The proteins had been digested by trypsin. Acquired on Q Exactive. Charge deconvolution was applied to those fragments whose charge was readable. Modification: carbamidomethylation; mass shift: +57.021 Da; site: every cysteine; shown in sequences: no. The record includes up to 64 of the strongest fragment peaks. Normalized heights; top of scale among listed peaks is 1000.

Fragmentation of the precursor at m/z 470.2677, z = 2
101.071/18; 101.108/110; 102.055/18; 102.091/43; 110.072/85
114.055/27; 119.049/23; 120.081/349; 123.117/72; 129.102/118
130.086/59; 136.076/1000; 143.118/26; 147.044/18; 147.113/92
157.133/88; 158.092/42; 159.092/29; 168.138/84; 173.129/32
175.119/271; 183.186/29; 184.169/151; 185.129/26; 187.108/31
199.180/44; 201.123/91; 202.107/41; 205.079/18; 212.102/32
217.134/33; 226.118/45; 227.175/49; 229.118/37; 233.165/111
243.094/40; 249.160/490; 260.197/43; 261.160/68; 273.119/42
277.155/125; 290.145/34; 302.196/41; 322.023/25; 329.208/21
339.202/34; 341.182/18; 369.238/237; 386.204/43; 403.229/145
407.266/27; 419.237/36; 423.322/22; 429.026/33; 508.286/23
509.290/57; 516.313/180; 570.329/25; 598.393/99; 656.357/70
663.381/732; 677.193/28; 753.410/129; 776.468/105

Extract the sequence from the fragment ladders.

The precursor's neutral mass is 938.521 Da, given m/z 470.2677 and charge 2+.

Stepping through the y ions from the C-terminus, beginning from water plus a proton (19.018):
y1 175.119: +156.101 = R
y2 290.145: +115.026 = D
y3 403.229: +113.084 = L/I
y4 516.313: +113.084 = L/I
y5 663.381: +147.068 = F
y6 776.468: +113.087 = L/I
Gap between the last y ion and the whole peptide (MH+): 163.06 = Y

This spectrum was matched to YLFILDR, which has a computed mass of 938.523 Da. The ladders do not distinguish L from I.

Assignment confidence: firm, 99%
Ion assignments: imm. F 120.08, imm. Y 136.08, y1-NH3 158.09, y1 175.12, internal IL-CO 199.18, internal LD-CO 201.12, internal IL 227.18, internal LD 229.12, internal LF-CO 233.17, a2 249.16, internal LF 261.16, y2-NH3 273.12, b2 277.16, y2 290.15, y3-NH3 386.20, y3 403.23, y4 516.31, y5 663.38, y6 776.47